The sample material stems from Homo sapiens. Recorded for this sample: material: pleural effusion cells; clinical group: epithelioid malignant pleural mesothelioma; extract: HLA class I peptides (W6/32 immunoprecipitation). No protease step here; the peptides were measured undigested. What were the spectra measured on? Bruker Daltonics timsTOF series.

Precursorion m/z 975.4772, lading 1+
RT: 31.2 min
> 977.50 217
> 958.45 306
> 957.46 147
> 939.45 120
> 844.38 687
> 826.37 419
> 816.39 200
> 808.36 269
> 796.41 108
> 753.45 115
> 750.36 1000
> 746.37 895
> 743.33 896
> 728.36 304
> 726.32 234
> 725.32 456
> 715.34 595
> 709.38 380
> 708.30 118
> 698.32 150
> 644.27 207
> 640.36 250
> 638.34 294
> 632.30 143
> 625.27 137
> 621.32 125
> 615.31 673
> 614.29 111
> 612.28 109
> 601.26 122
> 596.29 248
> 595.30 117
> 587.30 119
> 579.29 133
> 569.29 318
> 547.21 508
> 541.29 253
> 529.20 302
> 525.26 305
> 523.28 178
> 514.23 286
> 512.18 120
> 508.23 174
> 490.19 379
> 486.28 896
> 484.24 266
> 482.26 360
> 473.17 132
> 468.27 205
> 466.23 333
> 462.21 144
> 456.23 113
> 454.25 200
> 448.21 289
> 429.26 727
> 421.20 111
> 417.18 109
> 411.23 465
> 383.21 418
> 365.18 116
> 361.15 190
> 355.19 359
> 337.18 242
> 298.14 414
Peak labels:
y4+: 429.26
y5+: 486.28
y6+: 615.31
y7+: 746.37
b3+: 361.15
b4+: 490.19
b5+: 547.21
b6+: 644.27
b7+: 743.33
b8+: 844.38
y5-H2O+: 468.27
y7-H2O+: 728.36
b4-NH3+: 473.17
b5-H2O+: 529.20
b7-H2O+: 725.32
b7-NH3+: 726.32
b8-H2O+: 826.37
a7+: 715.34
a8+: 816.39
precursor-H2O+: 957.46
precursor-NH3+: 958.45
GPVT internal: 355.19
First choice: TQMEGPVTL (prob. 99%)
Formula: C41H70N10O15S
Precursor mass error: -4.5 ppm
Matched intensity: 50%
Backbone bonds with an ion: 7 of 8
Source protein: T cell receptor alpha variable 9-2 (TRAV9-2, A0A087WT02)
Position in protein: 24-32
Observed mass: 974.470 Da
Order not shown by the fragments: T1-Q2